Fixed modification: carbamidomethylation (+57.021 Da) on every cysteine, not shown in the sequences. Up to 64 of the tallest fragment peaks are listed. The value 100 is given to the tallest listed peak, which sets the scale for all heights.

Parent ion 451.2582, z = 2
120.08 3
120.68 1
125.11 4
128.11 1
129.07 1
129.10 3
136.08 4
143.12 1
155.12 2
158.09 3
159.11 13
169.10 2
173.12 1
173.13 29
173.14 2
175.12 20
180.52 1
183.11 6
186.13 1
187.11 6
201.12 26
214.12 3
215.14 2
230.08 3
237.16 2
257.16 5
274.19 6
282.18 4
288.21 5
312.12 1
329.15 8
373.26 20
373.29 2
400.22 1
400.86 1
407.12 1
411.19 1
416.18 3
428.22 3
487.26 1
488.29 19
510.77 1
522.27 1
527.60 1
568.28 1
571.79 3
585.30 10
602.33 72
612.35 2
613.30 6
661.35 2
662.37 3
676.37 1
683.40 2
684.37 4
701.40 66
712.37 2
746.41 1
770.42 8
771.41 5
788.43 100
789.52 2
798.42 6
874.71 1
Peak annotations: y1 +R at 175.12; y2 +V at 274.19; y3 +V at 373.26; y4 +D at 488.29; y5 +N at 602.33; y6 +V at 701.40; y7 +S at 788.43; b2 +LS at 201.12; y1-NH3 at 158.09; y2-NH3 at 257.16; y5-NH3 at 585.30; y6-NH3 at 684.37; y7-H2O at 770.42; y7-NH3 at 771.41; b2-H2O at 183.11; b3-H2O at 282.18; a2 at 173.13; internal SV-CO at 159.11; internal SV-H2O at 169.10; internal VN-CO at 186.13; internal SV at 187.11; internal VN at 214.12; internal ND at 230.08; internal VND at 329.15; internal SVND at 416.18; internal VNDV at 428.22
Proposed peptide: LSVNDVVR
Match confidence: 0.99
Competing matches: nothing close
PTMs: none
Molecular formula: C38H68N12O13
Explained intensity: 85%
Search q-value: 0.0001
Protein match: non-specific protein-tyrosine kinase (LOC113495033, A0A7E5VM51)
Location: 141-148
Organism: Trichoplusia ni

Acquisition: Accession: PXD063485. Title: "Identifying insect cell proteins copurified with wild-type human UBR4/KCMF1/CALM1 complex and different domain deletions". Sample: Trichoplusia ni. Digested with trypsin. Peptides were fragmented with HCD and the spectra were recorded on Orbitrap Exploris 480.